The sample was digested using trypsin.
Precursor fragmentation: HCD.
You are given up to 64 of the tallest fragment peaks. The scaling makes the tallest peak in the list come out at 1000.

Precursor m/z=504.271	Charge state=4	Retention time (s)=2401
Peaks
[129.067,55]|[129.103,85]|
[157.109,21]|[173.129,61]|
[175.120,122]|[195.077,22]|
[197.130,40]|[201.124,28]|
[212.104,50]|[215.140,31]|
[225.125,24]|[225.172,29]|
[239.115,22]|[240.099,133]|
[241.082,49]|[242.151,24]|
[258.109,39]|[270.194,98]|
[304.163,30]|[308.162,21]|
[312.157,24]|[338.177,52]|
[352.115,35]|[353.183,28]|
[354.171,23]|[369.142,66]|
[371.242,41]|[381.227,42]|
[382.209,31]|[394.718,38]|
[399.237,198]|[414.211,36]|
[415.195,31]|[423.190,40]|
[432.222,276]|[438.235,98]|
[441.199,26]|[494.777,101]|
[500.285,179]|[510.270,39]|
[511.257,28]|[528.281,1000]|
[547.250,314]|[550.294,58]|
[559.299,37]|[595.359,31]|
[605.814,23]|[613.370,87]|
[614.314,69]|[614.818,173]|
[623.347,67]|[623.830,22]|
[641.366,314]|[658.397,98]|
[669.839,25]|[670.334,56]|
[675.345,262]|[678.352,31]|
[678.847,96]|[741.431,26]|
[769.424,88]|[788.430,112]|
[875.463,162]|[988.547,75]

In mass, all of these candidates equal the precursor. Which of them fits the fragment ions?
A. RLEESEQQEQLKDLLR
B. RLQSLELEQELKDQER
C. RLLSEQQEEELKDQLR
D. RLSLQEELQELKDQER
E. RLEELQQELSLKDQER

The answer is E. Counting the matched b and y ions gives 5 for A, 10 for B, 3 for C, 10 for D and 18 for E.

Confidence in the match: 99%
Peak assignments: 528.28 b4, 547.25 y4, 641.37 b5, 432.22 y3, 675.35 y5, 399.24 b3, 500.29 a4, 614.82 y10-17^2+, 875.46 y7, 240.10 QE-18 internal, 175.12 y1, 788.43 y6, 494.78 y8^2+, 438.24 y7^2+, 270.19 b2, 678.85 y11-17^2+, 769.42 b6, 613.37 a5, 988.55 y8, 173.13 LS-28 internal, 550.29 y9-18^2+, 338.18 y5^2+, 381.23 b3-18, 371.24 a3, 510.27 b4-18, 258.11 QE internal, 394.72 y6^2+, 559.30 y9^2+, 414.21 y3-18, 678.35 y11-18^2+, 415.20 y3-17, 382.21 b3-17, 304.16 y2, 511.26 b4-17, 201.12 LS internal, 741.43 a6, 242.15 LQ internal, 157.11 y1-18